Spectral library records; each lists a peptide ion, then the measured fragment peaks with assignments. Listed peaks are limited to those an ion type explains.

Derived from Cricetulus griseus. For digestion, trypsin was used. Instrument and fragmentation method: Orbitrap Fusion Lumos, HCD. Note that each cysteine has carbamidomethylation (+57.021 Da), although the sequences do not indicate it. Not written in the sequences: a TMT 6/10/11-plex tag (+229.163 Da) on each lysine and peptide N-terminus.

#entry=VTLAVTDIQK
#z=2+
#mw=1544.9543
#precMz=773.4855
# mz|int|assignment
230.170|999|tag ion
301.244|206|a_1+
329.239|242|b_1+
376.277|252|y_1+
430.287|168|b_2+
504.336|91|y_2+
515.377|40|a_3+
543.372|125|b_3+
614.409|190|b_4+
617.420|142|y_3+
713.478|86|b_5+
732.446|46|y_4+
833.496|62|y_5+
834.498|63|y_5+ isotope
929.553|93|b_7+
932.563|44|y_6+
1003.602|36|y_7+
Certainty: 99%